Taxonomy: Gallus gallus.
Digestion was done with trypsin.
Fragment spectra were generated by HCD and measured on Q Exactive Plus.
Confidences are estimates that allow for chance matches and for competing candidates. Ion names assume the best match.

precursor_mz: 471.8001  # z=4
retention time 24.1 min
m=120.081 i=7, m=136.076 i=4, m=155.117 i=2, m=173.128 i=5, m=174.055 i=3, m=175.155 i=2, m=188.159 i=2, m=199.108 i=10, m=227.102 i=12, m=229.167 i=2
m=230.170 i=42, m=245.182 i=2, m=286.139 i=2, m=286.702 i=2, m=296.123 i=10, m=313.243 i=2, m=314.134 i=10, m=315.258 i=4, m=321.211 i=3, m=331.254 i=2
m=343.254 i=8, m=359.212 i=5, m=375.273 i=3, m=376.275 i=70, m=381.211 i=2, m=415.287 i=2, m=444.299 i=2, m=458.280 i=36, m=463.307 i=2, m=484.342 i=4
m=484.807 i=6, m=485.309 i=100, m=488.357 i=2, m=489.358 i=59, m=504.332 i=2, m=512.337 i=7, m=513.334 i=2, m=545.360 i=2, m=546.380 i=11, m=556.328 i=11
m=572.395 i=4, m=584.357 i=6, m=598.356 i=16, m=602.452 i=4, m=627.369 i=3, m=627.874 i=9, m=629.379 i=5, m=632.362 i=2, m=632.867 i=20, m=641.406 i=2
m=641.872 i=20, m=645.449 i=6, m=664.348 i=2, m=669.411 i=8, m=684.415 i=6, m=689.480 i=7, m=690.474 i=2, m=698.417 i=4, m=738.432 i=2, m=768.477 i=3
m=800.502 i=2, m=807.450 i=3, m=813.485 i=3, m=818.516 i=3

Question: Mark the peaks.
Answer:
376.275,y(1)
489.358,y(2)
245.182,y(2) 2+
689.480,y(4)
818.516,y(5)
343.254,b(1)
458.280,b(2)
485.309,b(5) 2+
598.356,b(7) 2+
641.872,b(8) 2+
698.417,b(9) 2+
800.502,y(5)-H2O
632.867,b(8)-H2O 2+
315.258,a(1)
199.108,PE-CO internal
227.102,PE internal
296.123,PES-H2O internal
314.134,PES internal
415.287,GK(+229.16) internal
512.337,PGK(+229.16) internal
584.357,K(+229.16)PE internal
627.369,DPGK(+229.16) internal
738.432,PGK(+229.16)PE internal
230.170,intact tag

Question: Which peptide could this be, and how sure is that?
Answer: (+229.16)-IDPGK(+229.16)PESILK(+229.16) - 99%

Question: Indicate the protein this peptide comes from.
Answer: LRP chaperone MESD (mesd, Q5ZKK4), residues 80 to 90; it is shared, with other genes numbering 1.

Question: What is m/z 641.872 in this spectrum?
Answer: At m/z 641.872: b(8) 2+, corresponding to the first 8 residues (IDPGKPES), charge 2+.

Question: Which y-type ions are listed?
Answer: y1, y2, y4 and y5.

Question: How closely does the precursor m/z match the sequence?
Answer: A theoretical m/z of 471.7998 puts the error at +0.7 ppm.